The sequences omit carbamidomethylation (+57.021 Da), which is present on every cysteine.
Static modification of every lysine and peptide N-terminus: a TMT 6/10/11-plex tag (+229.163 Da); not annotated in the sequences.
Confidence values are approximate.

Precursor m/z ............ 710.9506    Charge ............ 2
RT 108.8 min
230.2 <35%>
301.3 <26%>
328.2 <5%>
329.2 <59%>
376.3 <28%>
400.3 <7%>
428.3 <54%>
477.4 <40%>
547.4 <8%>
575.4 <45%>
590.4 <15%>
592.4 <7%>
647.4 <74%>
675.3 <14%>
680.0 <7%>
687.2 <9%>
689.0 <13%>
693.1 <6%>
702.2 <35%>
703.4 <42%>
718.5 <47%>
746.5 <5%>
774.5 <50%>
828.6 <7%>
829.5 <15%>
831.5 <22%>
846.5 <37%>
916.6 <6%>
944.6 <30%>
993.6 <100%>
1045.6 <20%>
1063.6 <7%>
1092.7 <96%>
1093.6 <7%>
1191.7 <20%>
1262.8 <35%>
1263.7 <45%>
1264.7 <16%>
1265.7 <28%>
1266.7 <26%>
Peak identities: y1 at 376.3 | y2 at 477.4 | y3 at 590.4 | y4 at 647.4 | y5 at 718.5 | y6 at 846.5 | y7 at 993.6 | y8 at 1092.7 | b1 at 329.2 | b2 at 428.3 | b3 at 575.4 | b4 at 703.4 | b5 at 774.5 | b6 at 831.5 | b7 at 944.6 | b8 at 1045.6 | y6-H2O at 828.6 | y6-NH3 at 829.5 | a1 at 301.3 | a2 at 400.3 | a3 at 547.4 | a5 at 746.5 | a7 at 916.6 | parent-H2O(2+) at 702.2 | y8 isotope at 1093.6
Putative peptide: VVFQAGLTK 0.99
Precursor mass error: +0.8 ppm
Intensity explained: 76%
Protein's organism: Homo sapiens
Neutral mass: 1419.887 Da
Residues whose order the peaks leave open: none

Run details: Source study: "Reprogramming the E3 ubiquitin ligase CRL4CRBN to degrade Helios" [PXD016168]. The material is from Homo sapiens. Sample conditions: run type: fraction series; strain: Jurkat; material: cells; health: T-cell acute lymphoblastic leukemia cell line; time: 4 hours; tmt channels: vehicle (DMSO) x3, ALV1 1 µM, ALV2 1 µM; fraction: 2. Digested with trypsin. The instrument was Orbitrap Fusion Lumos, and the fragmentation method was CID. Fragment m/z values are accurate only to about 0.5.